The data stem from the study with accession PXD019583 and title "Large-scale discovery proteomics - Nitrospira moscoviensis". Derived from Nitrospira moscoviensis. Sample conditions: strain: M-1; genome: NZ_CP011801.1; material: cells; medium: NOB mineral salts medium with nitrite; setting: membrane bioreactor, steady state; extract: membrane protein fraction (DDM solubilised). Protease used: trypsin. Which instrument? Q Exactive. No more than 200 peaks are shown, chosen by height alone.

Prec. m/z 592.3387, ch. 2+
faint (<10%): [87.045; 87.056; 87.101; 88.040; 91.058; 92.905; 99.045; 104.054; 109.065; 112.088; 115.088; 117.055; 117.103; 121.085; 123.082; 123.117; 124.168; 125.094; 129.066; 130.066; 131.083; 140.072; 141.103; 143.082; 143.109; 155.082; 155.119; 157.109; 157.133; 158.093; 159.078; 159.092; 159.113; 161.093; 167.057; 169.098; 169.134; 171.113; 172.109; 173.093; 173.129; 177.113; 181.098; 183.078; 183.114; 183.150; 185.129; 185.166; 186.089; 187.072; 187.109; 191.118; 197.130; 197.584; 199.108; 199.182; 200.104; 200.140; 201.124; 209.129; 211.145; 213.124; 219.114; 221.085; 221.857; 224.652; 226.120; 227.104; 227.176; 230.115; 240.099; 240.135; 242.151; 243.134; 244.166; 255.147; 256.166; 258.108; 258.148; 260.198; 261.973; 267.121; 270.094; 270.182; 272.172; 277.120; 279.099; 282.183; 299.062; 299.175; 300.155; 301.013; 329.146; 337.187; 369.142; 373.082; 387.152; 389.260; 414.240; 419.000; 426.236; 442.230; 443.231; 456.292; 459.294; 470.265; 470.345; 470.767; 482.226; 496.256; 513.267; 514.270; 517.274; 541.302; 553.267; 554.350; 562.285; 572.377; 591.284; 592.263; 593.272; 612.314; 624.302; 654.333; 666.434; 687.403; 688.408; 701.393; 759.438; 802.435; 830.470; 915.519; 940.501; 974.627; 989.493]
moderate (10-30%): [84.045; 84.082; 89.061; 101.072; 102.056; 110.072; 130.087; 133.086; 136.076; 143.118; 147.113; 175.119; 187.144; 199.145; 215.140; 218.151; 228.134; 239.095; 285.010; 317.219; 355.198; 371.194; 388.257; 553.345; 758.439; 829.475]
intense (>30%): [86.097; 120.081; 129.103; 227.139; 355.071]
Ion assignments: 86.097 is imm(L/I) | 227.139 is b2 | 129.103 is y1-H2O | 84.082 is imm(K-NH3) | 101.072 is imm(Q) | 147.113 is y1 | 355.198 is b3 | 84.045 is imm(Q-NH3) | 218.151 is y2 | 130.087 is y1-NH3 | 199.145 is a2 | 388.257 is y4 | 829.475 is y9 | 317.219 is y3 | 758.439 is y8 | 371.194 is internal AADL | 426.236 is b4 | 470.265 is y10-H2O++ | 459.294 is y5 | 572.377 is y6 | 242.151 is internal AAV | 201.124 is y2-NH3 | 300.155 is internal ADL | 687.403 is y7 | 209.129 is b2-H2O | 88.040 is imm(D) | 337.187 is b3-H2O | 759.438 is y8 iso1 | 200.140 is y2-H2O | 87.101 is imm(L/I) iso1 | 389.260 is y4 iso1 | 470.767 is y10-H2O++ iso1 | 258.108 is internal AAD | 256.166 is internal LAA | 940.501 is y10-NH3 | 688.408 is y7 iso1
Proposed peptide: (+27.99)-VVQAADLAAVAK (high)
Modified residues: formylation on the N-terminus; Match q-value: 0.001; Source protein: Multifunctional fusion protein (rplJL, A0A0K2G9H7); Position in protein: 118-129; Organism: Nitrospira moscoviensis; Order not shown by the fragments: V1-V2